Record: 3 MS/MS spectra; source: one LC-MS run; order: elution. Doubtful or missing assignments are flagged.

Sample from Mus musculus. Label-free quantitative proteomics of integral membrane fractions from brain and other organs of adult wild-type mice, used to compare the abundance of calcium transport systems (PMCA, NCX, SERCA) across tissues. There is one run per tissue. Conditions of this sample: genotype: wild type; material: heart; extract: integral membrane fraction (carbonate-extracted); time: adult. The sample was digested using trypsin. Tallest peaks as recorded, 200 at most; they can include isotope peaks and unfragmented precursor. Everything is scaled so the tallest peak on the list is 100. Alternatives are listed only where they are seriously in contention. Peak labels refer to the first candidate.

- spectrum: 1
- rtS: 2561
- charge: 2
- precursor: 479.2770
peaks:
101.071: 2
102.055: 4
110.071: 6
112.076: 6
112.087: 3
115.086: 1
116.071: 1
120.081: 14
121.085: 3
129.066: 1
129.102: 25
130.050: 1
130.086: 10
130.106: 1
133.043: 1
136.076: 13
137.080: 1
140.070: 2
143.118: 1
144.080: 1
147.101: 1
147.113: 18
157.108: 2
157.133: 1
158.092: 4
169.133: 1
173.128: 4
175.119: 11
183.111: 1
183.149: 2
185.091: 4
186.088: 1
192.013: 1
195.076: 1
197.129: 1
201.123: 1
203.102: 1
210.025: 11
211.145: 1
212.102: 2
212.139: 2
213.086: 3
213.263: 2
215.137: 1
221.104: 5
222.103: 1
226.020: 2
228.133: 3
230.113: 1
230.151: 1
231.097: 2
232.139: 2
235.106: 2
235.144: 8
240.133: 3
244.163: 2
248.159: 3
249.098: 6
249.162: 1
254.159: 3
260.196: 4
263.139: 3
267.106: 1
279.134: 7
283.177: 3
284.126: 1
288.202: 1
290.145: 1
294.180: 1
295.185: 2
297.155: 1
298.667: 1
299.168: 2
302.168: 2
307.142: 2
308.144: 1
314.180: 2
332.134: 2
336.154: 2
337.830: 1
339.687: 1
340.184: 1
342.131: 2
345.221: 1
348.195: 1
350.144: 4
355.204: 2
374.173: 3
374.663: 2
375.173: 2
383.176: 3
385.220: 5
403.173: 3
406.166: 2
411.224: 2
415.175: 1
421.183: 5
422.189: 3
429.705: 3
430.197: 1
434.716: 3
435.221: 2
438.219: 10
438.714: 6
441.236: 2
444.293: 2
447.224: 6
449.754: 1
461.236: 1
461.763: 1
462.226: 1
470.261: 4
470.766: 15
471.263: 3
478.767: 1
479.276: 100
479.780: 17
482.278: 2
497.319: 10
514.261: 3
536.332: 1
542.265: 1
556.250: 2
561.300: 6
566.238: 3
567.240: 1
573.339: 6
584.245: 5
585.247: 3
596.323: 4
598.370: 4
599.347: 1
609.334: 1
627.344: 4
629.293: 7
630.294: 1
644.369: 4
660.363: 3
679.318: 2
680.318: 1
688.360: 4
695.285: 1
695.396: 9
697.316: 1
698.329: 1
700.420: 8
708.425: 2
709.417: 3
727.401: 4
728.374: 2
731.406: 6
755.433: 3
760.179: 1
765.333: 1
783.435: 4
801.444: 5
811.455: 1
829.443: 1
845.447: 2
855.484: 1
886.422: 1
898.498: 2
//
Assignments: no ion series assigned
Possible peptides: unknown

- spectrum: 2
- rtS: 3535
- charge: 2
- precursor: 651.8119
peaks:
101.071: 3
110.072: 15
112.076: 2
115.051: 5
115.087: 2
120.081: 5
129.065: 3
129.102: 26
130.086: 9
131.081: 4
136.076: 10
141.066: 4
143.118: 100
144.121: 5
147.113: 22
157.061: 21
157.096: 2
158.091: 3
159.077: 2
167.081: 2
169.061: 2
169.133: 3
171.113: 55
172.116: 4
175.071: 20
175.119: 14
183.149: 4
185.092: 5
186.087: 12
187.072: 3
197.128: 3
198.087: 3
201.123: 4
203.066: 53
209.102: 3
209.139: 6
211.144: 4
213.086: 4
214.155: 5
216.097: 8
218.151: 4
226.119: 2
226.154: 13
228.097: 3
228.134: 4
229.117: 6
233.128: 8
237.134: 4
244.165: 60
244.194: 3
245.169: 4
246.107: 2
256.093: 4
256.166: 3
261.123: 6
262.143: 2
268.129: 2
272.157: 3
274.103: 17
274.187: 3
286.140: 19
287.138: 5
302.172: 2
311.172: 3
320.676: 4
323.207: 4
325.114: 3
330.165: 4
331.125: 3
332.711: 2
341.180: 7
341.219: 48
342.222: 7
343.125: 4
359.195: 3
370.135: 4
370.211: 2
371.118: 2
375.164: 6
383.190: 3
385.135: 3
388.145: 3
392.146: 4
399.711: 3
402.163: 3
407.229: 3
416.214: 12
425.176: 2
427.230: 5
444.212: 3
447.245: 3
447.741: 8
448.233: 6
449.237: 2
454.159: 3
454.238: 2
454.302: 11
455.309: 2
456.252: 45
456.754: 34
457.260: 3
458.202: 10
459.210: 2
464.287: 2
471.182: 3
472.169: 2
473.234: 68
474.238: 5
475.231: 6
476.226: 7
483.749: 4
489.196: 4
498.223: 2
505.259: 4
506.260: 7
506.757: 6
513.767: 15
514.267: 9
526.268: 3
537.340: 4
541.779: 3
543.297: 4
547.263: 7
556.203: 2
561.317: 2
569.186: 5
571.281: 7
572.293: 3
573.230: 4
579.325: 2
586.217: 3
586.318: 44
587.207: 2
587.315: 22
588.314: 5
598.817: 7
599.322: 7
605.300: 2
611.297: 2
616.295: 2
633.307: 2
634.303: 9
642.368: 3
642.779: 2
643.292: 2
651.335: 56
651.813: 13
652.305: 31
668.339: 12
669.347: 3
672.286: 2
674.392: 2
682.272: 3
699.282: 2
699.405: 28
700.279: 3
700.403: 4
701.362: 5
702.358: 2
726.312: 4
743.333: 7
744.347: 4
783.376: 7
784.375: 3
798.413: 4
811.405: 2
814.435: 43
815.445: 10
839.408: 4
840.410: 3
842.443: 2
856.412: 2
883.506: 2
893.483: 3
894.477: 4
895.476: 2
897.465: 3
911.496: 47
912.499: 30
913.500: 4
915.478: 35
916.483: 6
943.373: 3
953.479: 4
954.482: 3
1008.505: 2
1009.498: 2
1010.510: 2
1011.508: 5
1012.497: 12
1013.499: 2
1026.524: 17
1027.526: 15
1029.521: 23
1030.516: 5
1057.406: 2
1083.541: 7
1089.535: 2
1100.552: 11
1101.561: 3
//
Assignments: y1 +K (147.113); y2 +P (244.165); y3 +S(+27.99) (359.195); y4 +G (416.214); y5 +G (473.234); y6 +I (586.318); y7 +L (699.405); y8 +D (814.435); y9 +T (915.478); y10 +N (1029.521); y11 +A (1100.552); b2 +SD (203.066); b3 +A (274.103); b4 +N (388.145); b5 +T (489.196); y1-18 (129.102); y1-17 (130.086); y2-18 (226.154); y3-18 (341.180); y9-18 (897.465); y10-18 (1011.508); y10-17 (1012.497); y10-18(2+) (506.260); y11-17 (1083.541); y11-18(2+) (541.779); b3-18 (256.093); b4-18 (370.135); b4-17 (371.118); b5-18 (471.182); b5-17 (472.169); b7-17 (700.279); a2 (175.071); a3 (246.107); precursor(2+) (651.813); IGG internal (228.134); TDL internal (330.165); NTD internal (331.125); LIGG internal (341.219); DANT internal (402.163); NTDL internal (444.212); y2 iso1 (245.169); LIGG internal iso1 (342.222); y5 iso1 (474.238); y10-18(2+) iso1 (506.757); y7 iso1 (700.403); y8 iso1 (815.445); y9 iso1 (916.483); y10-17 iso1 (1013.499); y10 iso1 (1030.516); y11 iso1 (1101.561)
Possible peptides:
1) SDANTDLIGGS(+27.99)PK | highly likely
Bonds covered: 11 of 12 | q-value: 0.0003 | Protein: Monocarboxylate transporter 1 (Slc16a1, P53986)

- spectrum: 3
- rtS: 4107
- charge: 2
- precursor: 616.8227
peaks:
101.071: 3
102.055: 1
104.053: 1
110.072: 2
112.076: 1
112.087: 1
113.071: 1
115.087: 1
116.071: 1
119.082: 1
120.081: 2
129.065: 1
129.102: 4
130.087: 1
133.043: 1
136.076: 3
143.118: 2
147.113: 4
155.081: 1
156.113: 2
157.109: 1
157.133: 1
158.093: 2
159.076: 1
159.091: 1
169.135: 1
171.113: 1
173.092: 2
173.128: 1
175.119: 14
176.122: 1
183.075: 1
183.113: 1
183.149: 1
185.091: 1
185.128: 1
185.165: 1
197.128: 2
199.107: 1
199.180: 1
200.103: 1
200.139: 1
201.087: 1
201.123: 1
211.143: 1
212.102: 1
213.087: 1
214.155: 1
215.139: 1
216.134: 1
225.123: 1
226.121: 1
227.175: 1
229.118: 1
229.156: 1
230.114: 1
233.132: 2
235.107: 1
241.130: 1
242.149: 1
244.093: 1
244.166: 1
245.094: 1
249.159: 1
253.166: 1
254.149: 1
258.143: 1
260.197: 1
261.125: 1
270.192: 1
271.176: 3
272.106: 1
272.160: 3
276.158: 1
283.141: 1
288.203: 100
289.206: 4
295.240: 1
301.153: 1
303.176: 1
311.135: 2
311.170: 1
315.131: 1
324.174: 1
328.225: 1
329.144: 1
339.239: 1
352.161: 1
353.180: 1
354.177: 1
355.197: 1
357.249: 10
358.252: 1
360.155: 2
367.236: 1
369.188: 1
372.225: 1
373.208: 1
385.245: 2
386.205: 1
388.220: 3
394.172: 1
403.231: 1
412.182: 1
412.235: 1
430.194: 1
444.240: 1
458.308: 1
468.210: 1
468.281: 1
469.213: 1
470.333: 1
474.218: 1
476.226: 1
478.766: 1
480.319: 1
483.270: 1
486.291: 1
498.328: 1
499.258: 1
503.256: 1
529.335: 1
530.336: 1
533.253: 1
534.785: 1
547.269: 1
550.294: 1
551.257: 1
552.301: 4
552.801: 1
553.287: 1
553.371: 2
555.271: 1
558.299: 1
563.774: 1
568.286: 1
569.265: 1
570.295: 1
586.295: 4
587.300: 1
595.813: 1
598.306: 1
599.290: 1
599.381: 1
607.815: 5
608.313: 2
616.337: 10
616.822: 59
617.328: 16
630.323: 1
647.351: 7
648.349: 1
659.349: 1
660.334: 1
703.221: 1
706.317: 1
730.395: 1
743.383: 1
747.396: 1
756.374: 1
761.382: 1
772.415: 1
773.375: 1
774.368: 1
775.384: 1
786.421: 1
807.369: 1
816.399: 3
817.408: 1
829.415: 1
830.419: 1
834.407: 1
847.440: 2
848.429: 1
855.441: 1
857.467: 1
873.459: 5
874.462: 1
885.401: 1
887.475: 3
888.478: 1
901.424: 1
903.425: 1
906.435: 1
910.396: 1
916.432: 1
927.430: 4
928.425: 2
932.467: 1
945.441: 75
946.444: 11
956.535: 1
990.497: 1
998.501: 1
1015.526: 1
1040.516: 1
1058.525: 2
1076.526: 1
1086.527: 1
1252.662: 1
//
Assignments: y1 +R (175.119); y2 +I (288.203); y3 +D (403.231); y4 +F (550.294); y5 +P (647.351); y9(2+) (552.301); b2 +EA (201.087); b3 +Q (329.144); b4 +T (430.194); b5 +R (586.295); b7 +PF (830.419); b8 +D (945.441); b9 +I (1058.525); y1-18 (157.109); y1-17 (158.093); y2-18 (270.192); y2-17 (271.176); y3-17 (386.205); y5-17 (630.323); y6-17 (786.421); y7-17 (887.475); y7-17(2+) (444.240); y8-17 (1015.526); b2-18 (183.075); b3-18 (311.135); b4-18 (412.182); b5-18 (568.286); b5-17 (569.265); b8-18 (927.430); b9-18 (1040.516); a1 (102.055); a2 (173.092); a3 (301.153); a5 (558.299); precursor-18(2+) (607.815); precursor(2+) (616.822); AQ internal (200.103); DI-28 internal (201.123); QT-18 internal (212.102); DI internal (229.118); QT internal (230.114); PFD internal (360.155); QTRP internal (483.270); imm. Q (101.071); imm. R-17 (112.087); imm. F (120.081); y1 iso1 (176.122); y2 iso1 (289.206); y9(2+) iso1 (552.801); b5 iso1 (587.300); precursor-18(2+) iso1 (608.313); precursor(2+) iso1 (617.328); y5 iso1 (648.349); y7-17 iso1 (888.478); b8-18 iso1 (928.425); b8 iso1 (946.444)
Possible peptides:
1) EAQTRPFDIR | almost certain
Bonds covered: 9 of 9 | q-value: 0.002 | Protein: Myosin-6 (Myh6, Q02566)